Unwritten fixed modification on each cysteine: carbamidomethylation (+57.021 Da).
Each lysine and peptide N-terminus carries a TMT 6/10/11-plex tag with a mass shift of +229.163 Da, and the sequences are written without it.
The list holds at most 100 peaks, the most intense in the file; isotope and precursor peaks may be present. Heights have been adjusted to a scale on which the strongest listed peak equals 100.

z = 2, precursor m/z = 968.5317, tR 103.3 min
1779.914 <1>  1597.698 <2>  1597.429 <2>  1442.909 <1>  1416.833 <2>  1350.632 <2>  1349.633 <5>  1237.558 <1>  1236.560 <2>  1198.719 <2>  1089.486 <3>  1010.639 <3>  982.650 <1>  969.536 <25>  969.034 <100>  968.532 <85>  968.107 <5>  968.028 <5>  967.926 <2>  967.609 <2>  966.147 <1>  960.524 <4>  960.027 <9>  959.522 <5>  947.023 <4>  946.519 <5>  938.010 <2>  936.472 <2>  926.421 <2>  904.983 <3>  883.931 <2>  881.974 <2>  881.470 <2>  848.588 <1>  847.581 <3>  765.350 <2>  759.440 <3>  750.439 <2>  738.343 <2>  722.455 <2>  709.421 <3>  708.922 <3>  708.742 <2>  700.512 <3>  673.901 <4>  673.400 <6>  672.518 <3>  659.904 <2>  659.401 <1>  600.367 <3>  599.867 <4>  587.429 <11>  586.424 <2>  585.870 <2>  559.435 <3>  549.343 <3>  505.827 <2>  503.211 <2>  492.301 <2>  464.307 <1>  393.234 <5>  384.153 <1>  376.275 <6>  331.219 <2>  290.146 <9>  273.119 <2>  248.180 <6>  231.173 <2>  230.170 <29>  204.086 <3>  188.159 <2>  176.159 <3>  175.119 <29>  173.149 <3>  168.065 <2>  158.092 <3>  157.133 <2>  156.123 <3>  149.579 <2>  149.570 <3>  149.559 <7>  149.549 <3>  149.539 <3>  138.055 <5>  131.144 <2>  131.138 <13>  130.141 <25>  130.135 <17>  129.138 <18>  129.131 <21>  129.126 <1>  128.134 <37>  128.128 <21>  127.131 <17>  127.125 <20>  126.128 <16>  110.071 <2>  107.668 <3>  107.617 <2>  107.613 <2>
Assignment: KLFYSTFATEDR, 0.99
PTMs: only the fixed ones | Elemental formula: C84[13C]8H140N18[15N]2O25 | Theoretical neutral mass: 1935.0508 Da | Precursor error: -1.0 ppm | Share of listed intensity explained: 82% | Bonds covered: 10 of 11 | Observed mass: 1935.049 Da | Order not shown by the fragments: S5-T6
Peaks accounted for: 175.119 y1 | 290.146 y2 | 738.343 y6 | 926.421 y8 | 1089.486 y9 | 1236.560 y10 | 1349.633 y11 | 587.429 b1 | 700.512 b2 | 847.581 b3 | 1010.639 b4 | 1198.719 b6 | 599.867 b6++ | 673.400 b7++ | 1416.833 b8 | 708.922 b8++ | 759.440 b9++ | 881.470 b11++ | 158.092 y1-NH3 | 273.119 y2-NH3 | 503.211 y4-NH3 | 750.439 b9-H2O++ | 559.435 a1 | 672.518 a2 | 982.650 a4 | 959.522 precursor-H2O++ | 960.027 precursor-NH3++ | 968.532 precursor++ | 230.170 tag ion | 126.128 reporter ion | 127.125 reporter ion | 127.131 reporter ion | 128.128 reporter ion | 128.134 reporter ion | 129.126 reporter ion | 129.131 reporter ion | 129.138 reporter ion | 130.135 reporter ion | 130.141 reporter ion | 131.138 reporter ion | 131.144 reporter ion | 231.173 tag ion M+1 | 600.367 b6++ M+1 | 673.901 b7++ M+1 | 709.421 b8++ M+1 | 848.588 b3 M+1 | 881.974 b11++ M+1 | 960.524 precursor-NH3++ M+1 | 969.034 precursor++ M+1 | 969.536 precursor++ M+2 | 1237.558 y10 M+1 | 1350.632 y11 M+1

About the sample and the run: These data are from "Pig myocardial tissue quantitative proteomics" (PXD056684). Material from Sus scrofa domesticus was analysed. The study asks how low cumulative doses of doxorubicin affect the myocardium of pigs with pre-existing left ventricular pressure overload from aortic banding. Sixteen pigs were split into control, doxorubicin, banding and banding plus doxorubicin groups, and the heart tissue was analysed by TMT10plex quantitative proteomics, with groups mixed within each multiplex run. Conditions of this sample: strain: Large White; material: myocardial tissue. Digestion of the proteins employed trypsin. Acquisition details: instrument Orbitrap Fusion, fragmentation HCD.